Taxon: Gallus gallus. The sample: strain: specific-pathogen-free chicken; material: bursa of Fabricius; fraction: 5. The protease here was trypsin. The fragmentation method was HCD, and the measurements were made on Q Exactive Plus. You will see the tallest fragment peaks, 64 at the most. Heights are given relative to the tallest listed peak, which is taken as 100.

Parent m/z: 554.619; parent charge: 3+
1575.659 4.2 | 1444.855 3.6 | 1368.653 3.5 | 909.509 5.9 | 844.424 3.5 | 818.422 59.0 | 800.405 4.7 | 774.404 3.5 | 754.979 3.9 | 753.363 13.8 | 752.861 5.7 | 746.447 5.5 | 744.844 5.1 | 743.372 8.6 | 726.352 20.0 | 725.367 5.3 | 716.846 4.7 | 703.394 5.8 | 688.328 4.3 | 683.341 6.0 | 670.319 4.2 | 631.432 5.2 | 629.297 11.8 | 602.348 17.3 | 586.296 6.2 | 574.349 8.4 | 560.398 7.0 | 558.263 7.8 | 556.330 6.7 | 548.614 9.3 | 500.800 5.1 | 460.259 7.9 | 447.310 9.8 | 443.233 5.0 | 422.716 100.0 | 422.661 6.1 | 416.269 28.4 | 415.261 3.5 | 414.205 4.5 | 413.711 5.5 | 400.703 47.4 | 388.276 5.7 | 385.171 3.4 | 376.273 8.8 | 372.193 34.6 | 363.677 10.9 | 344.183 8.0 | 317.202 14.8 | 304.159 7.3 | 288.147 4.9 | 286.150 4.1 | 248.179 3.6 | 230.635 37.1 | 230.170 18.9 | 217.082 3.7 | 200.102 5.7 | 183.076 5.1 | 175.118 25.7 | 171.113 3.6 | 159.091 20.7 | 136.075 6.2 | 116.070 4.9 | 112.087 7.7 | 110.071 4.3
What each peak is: 422.72 y7 2+ | 818.42 b5 | 230.64 y3 2+ | 372.19 y6 2+ | 416.27 b2 | 175.12 y1 | 159.09 imm(W) | 726.35 y6-NH3 | 230.17 intact tag | 602.35 b3 | 317.20 b1 | 629.30 y5-NH3 | 363.68 y6-NH3 2+ | 548.61 precursor-H2O 3+ | 743.37 y6 | 574.35 a3 | 460.26 y3 | 558.26 y4-NH3 | 112.09 imm(R-NH3) | 304.16 y2 | 703.39 b4 | 388.28 a2 | 413.71 y7-H2O 2+ | 725.37 y6-H2O | 443.23 y3-NH3 | 288.15 y4 2+ | 800.41 b5-H2O | 414.21 y7-NH3 2+ | 286.15 y2-H2O | 217.08 int. TD | 844.42 y7 | 385.17 int. DTPA
Suggested sequence: (tmt)-SVWTDTPADRER [0.99]
Mods: a TMT 6/10/11-plex tag on the N-terminus
Elemental formula: C68[13C]4H113N20[15N]O24
Calculated monoisotopic mass: 1660.8372 Da
Explained intensity: 70%
Measured neutral mass: 1660.835 Da